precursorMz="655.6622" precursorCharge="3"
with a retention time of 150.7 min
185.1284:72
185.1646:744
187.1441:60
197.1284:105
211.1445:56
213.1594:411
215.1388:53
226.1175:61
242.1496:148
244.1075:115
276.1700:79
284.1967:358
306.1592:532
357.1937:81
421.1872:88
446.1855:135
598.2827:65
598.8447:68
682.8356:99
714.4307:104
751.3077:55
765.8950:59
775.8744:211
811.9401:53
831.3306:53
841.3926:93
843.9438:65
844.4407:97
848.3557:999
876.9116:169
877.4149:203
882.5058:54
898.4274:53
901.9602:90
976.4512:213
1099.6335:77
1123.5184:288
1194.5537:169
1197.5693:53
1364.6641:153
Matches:
- VIAMWGLAFKPNTDDMR 0.99
Modified residues: none
Elemental formula: C88H137N23O24S2
Precursor error: -0.0 ppm
Protein match: UDP-glucose 6-dehydrogenase (CT1177, Q8KD77)
Species: Chlorobaculum tepidum
Residues the ladder does not order: V1-I2, G6-L7, N12-D14, M16-R17
Ion assignments: 185.1284: int IA, 185.1646: a2, 213.1594: b2, 242.1496: int GLA, 244.1075: int WG, 276.1700: int FK, 284.1967: b3, 306.1592: y2, 357.1937: int WGL, 421.1872: y3, 446.1855: int AMWG, 682.8356: y12 2+, 751.3077: y6, 775.8744: y13 2+, 831.3306: y7-NH3, 841.3926: y14 2+, 848.3557: y7, 876.9116: y15 2+, 877.4149: y15 2+ iso1, 976.4512: y8, 1123.5184: y9, 1194.5537: y10, 1364.6641: y12

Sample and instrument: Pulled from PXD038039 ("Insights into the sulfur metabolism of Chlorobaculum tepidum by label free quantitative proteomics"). Source species: Chlorobaculum tepidum TLS. Experimental condition: material: whole cell lysate; time: 20 hours post incubation. The proteins had been digested by trypsin. Fragment ions were generated by HCD.